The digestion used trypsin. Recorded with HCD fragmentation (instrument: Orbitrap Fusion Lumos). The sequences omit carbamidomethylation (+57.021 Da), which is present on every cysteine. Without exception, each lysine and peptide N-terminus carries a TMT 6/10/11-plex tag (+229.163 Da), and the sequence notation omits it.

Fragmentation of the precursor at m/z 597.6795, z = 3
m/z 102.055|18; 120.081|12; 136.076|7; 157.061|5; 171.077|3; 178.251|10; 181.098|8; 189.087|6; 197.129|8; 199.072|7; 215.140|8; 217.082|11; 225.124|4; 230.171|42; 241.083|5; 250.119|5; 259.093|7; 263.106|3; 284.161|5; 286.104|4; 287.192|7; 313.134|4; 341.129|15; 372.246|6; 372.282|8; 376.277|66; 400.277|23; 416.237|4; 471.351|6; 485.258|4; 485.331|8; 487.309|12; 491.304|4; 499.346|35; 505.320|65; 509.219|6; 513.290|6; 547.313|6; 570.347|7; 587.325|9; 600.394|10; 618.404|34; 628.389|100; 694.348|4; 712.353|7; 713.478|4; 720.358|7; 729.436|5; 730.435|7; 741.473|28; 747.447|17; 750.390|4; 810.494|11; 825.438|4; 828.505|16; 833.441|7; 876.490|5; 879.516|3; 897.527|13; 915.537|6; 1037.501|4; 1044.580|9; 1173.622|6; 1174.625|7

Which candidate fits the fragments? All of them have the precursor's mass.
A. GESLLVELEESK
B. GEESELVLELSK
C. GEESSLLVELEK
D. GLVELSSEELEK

Option: D; peptide: GLVELSSEELEK.

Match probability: 99%
Interpreted peaks: y1 +K at 376.277 | y2 +E at 505.320 | y3 +L at 618.404 | y4 +E at 747.447 | y5 +E at 876.490 | b1 +G at 287.192 | b2 +L at 400.277 | b3 +V at 499.346 | b4 +E at 628.389 | b5 +L at 741.473 | b6 +S at 828.505 | b7 +S at 915.537 | b8 +E at 1044.580 | b9 +E at 1173.622 | y2-H2O at 487.309 | y3-H2O at 600.394 | y4-H2O at 729.436 | b6-H2O at 810.494 | b7-H2O at 897.527 | a2 at 372.282 | a3 at 471.351 | a5 at 713.478 | int SE-CO at 189.087 | int SE-H2O at 199.072 | int SE at 217.082 | int EE-H2O at 241.083 | int EE at 259.093 | immonium E at 102.055 | whole tag at 230.171 | b9 M+1 at 1174.625